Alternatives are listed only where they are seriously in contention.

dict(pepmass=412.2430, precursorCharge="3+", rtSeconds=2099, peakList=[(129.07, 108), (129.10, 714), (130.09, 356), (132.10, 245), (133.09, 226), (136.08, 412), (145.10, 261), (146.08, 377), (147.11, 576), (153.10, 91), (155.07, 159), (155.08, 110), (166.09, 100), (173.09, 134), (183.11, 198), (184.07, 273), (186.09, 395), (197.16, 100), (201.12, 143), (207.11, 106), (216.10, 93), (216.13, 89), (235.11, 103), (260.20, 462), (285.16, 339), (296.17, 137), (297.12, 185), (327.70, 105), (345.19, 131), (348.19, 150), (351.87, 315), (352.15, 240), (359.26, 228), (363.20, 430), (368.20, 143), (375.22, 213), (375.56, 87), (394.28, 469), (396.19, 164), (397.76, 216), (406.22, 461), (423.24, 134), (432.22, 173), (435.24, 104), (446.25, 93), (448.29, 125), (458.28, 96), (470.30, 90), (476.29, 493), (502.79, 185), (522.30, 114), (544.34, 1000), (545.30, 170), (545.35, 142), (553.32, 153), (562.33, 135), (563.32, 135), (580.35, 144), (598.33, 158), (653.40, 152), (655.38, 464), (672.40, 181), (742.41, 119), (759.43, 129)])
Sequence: KSFLSQGQVLK 99%
Modified residues: none; Elemental formula: C56H95N15O16; Precursor error: -0.8 ppm; Bond coverage: 8 of 10; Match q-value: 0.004; Protein match: ATP synthase peripheral stalk subunit OSCP, mitochondrial (ATP5PO, P48047); Residues: 162-172
Fragment annotation: y1-H2O 129.10, y1-NH3 130.09, y1 147.11, b2 216.13, y2 260.20, internal GQV 285.16, b3-H2O 345.19, internal SFL 348.19, y3 359.26, b3 363.20, a4 448.29, b4-H2O 458.28, y4-NH3 470.30, b4 476.29, y5 544.34, b5-H2O 545.30, b5 563.32, y6-NH3 655.38, y6 672.40, y7-NH3 742.41, y7 759.43

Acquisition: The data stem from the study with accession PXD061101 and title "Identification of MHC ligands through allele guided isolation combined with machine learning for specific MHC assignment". The sample material stems from Homo sapiens. Experimental condition: strain: LP-1; material: cell line MHC class I immunopeptides; extract: sequential acetonitrile elution (mix). Which protease was used? None; the peptides were measured undigested. Mass spectrometer: Q Exactive. Fragmentation method: HCD.